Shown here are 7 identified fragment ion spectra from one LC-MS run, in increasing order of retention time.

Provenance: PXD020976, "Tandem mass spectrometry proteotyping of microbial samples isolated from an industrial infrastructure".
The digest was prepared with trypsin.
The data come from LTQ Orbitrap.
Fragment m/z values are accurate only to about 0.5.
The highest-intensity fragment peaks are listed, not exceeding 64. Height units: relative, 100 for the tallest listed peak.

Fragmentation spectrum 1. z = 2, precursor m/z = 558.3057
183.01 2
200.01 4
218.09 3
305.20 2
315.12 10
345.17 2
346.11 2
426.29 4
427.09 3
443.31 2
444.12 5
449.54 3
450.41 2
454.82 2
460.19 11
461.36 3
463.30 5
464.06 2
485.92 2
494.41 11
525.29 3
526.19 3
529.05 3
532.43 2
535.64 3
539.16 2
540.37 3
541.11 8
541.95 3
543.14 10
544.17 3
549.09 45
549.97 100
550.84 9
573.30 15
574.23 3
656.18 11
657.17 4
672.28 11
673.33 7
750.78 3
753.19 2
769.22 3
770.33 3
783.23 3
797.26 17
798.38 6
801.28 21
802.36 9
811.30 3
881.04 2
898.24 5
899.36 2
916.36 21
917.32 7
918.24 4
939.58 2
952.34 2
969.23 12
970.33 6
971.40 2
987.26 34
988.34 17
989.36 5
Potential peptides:
* KADEVINQAK, high, 99%
Modified residues: none
Precursor mass error: -1.2 ppm
Matched intensity: 55%
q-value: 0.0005
Precursor neutral mass: 1114.597 Da
Labelled peaks:
549.09,precursor-H2O(2+)
987.26,y9
801.28,y7
916.36,y8
988.34,y9 13C
573.30,y5
969.23,b9
656.18,b6
460.19,y4
672.28,y6
494.41,y9(2+)
315.12,b3
543.14,b5
802.36,y7 13C
917.32,y8 13C
444.12,b4
657.17,b6 13C
770.33,b7
574.23,y5 13C
783.23,y7-H2O
218.09,y2
526.19,b5-NH3
525.29,b5-H2O
461.36,y4 13C
544.17,b5 13C
952.34,b9-NH3
753.19,b7-NH3
183.01,b2-NH3

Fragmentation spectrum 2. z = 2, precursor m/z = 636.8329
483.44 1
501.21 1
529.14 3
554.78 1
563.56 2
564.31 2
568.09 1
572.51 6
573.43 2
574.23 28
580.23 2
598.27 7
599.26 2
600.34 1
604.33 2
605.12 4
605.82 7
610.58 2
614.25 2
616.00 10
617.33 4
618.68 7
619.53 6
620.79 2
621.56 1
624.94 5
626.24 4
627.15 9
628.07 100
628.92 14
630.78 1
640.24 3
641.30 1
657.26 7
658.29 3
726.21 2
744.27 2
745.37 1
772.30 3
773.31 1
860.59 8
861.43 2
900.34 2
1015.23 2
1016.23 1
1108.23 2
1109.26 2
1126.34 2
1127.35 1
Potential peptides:
* EKDKDQPWVK, high, 99%
Modified residues: none
Precursor mass error: +0.2 ppm
Matched intensity: 50%
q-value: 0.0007
Precursor neutral mass: 1271.651 Da
Labelled peaks:
628.07,precursor-H2O(2+)
616.00,b5
657.26,y5
598.27,b5-H2O
658.29,y5 13C
529.14,y4
772.30,y6
640.24,y5-NH3
900.34,y7
773.31,y6 13C
641.30,y5-NH3 13C

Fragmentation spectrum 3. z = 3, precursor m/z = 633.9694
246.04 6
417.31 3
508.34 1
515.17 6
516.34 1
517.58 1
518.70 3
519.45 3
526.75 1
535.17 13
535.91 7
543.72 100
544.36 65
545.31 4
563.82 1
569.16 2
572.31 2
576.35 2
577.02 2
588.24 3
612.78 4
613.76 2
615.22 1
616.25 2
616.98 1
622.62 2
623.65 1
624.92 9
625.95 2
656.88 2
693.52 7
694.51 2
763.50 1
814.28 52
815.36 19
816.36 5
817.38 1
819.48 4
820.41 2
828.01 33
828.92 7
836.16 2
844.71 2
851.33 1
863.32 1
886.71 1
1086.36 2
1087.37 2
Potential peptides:
* NREDNSRVDPEAAAEAR, high, 99%
Modified residues: none
Precursor mass error: +1.7 ppm
Matched intensity: 57%
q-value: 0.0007
Precursor neutral mass: 1898.886 Da
Labelled peaks:
543.72,b9(2+)
814.28,y8
828.01,b15(2+)
535.17,b9-NH3(2+) or b9-H2O(2+)
693.52,y13(2+)
515.17,b4
246.04,y2
588.24,y6
1086.36,b9
1087.37,b9 13C
516.34,b4 13C

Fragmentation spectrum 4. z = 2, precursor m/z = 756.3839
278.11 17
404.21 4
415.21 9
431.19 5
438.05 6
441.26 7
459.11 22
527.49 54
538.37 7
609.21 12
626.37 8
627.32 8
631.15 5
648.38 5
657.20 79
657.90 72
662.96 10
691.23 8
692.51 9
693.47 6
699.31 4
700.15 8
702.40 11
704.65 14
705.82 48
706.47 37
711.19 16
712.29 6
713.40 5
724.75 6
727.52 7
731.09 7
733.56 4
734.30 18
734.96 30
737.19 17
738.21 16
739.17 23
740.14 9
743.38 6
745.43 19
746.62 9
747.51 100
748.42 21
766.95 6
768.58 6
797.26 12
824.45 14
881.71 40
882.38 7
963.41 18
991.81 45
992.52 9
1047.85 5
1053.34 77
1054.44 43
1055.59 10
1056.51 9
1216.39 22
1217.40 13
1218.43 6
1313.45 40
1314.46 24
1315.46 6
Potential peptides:
* TPPYPSTHNLGTAR, high, 99%
Modified residues: none
Precursor mass error: +0.3 ppm
Matched intensity: 46%
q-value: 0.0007
Precursor neutral mass: 1510.753 Da
Labelled peaks:
747.51,precursor-H2O(2+)
657.20,y12(2+)
1053.34,y10
527.49,y10(2+)
705.82,y13(2+)
1054.44,y10 13C
1313.45,y12
1314.46,y12 13C
459.11,b4
1216.39,y11
278.11,b3-H2O
1217.40,y11 13C
631.15,y6
431.19,a4
404.21,y4

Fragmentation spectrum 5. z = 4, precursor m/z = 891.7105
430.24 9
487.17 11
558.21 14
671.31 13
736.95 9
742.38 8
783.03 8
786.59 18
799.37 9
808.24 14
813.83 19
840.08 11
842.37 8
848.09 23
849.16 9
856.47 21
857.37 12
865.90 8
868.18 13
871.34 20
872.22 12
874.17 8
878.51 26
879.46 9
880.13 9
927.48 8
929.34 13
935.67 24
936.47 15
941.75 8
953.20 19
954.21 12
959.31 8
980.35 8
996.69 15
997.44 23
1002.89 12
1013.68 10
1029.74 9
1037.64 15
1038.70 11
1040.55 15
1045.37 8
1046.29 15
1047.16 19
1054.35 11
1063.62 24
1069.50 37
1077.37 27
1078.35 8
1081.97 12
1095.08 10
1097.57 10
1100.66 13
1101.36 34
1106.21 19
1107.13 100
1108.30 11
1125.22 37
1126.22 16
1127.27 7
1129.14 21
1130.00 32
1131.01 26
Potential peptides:
* AQNIVENALTANNNNIQGIVASNDGTAGGAIQALAR, fairly high, 90%
Modified residues: none
Precursor mass error: +1.1 ppm
Matched intensity: 24%
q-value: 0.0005
Precursor neutral mass: 3562.813 Da
Labelled peaks:
1125.22,b11 or b22(2+)
856.47,y9
871.34,y19(2+)
953.20,b9
1046.29,b20(2+)
996.69,b19(2+)
558.21,y5
671.31,y6
857.37,y9 13C
1081.97,b21(2+)
954.21,b9 13C
1054.35,b10
840.08,b8
799.37,y8
430.24,y4
927.48,y10
742.38,y7

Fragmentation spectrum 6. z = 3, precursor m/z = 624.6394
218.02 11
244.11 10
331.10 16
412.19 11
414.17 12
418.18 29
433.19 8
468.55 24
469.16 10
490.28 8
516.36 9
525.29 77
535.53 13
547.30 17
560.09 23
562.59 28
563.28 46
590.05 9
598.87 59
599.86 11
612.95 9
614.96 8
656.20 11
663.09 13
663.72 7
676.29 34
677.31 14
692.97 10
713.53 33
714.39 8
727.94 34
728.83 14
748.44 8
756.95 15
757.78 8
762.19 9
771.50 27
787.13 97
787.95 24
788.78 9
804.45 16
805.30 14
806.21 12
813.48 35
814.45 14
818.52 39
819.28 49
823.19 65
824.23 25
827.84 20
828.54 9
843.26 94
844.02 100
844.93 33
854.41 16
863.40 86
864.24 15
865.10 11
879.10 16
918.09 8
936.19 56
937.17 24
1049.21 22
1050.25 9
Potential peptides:
* SQTNESFAALFEESIAK, high, 99%
Modified residues: none
Precursor mass error: +0.8 ppm
Matched intensity: 44%
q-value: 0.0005
Precursor neutral mass: 1870.896 Da
Labelled peaks:
863.40,b16(2+)
525.29,b10(2+)
823.19,y7
598.87,b11(2+)
936.19,b9 or y8
727.94,b13(2+)
676.29,y6
418.18,y4
771.50,b14(2+)
824.23,y7 13C
468.55,y8(2+) or b9(2+)
560.09,b5
1049.21,b10
827.84,b15(2+)
547.30,y5
331.10,y3
854.41,b16-H2O(2+)
677.31,y6 13C
663.09,b12(2+)
412.19,y7(2+)
218.02,y2
762.19,b14-H2O(2+)
1050.25,b10 13C
433.19,b8(2+)
918.09,b9-H2O

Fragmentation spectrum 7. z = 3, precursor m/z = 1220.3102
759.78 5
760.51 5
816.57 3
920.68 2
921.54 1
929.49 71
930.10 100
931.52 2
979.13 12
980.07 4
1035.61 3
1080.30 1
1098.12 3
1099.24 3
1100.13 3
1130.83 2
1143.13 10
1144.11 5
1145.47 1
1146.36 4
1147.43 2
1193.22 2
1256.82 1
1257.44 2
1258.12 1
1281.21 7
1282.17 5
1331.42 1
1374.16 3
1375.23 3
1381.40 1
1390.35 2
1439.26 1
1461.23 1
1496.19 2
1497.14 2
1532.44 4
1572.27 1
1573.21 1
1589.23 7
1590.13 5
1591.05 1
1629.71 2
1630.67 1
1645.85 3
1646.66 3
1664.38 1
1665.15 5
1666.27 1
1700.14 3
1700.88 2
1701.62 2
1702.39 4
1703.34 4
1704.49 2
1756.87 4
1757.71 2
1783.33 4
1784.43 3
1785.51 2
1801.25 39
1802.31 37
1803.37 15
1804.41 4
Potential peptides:
* AVVVLDADDTVLYSQLVPEIKDEPNYDAALAALK, high, 99%
Modified residues: none
Precursor mass error: +1.6 ppm
Matched intensity: 22%
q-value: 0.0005
Precursor neutral mass: 3657.909 Da
Labelled peaks:
929.49,y17(2+)
979.13,y18(2+)
1143.13,y21(2+)
1665.15,b31(2+)